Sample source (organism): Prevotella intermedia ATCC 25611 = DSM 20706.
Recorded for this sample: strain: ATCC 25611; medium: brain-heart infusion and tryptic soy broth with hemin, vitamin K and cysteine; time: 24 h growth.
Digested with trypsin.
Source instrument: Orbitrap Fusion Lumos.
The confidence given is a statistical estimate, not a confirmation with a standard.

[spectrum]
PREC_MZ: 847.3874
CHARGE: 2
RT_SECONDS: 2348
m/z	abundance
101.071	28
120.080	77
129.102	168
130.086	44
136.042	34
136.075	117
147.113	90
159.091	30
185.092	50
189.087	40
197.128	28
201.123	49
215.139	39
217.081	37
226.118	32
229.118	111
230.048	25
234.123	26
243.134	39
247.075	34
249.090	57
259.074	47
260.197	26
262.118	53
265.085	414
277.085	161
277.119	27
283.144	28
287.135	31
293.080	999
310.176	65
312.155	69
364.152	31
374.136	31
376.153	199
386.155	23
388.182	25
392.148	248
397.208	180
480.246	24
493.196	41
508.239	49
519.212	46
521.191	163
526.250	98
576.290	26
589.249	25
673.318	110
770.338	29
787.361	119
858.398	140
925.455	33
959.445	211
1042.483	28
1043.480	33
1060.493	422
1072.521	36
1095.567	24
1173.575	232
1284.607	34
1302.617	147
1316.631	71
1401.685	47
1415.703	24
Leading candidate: M[+31.9898]EVEITTANFESYK
Confidence: probable, 85%
PTMs: dioxidation on M1; Chemical formula: C73H112N16O28S; Calculated mass: 1692.7553 Da; Species: Prevotella intermedia; Neutral mass: 1692.760 Da; Order not shown by the fragments: M1-E2
Fragment matches: 147.113 [y1 +K] | 310.176 [y2 +Y] | 397.208 [y3 +S] | 526.250 [y4 +E] | 673.318 [y5 +F] | 787.361 [y6 +N] | 858.398 [y7 +A] | 959.445 [y8 +T] | 1060.493 [y9 +T] | 1173.575 [y10 +I] | 1302.617 [y11 +E] | 1401.685 [y12 +V] | 293.080 [b2 +M[+31.9898]E] | 392.148 [b3 +V] | 521.191 [b4 +E] | 129.102 [y1-H2O] | 130.086 [y1-NH3] | 508.239 [y4-H2O] | 770.338 [y6-NH3] | 1042.483 [y9-H2O] | 1284.607 [y11-H2O] | 374.136 [b3-H2O] | 136.042 [a1] | 265.085 [a2] | 364.152 [a3] | 493.196 [a4] | 189.087 [ES-CO internal] | 197.128 [IT-H2O internal] | 201.123 [EV-CO internal] | 215.139 [IT internal] | 217.081 [ES internal] | 229.118 [EV internal] | 234.123 [NF-CO internal] | 243.134 [EI internal] | 262.118 [NF internal] | 277.119 [FE internal] | 287.135 [TAN internal] | 388.182 [TTAN internal] | 120.080 [F immonium] | 136.075 [Y immonium] | 1043.480 [y9-H2O M+1]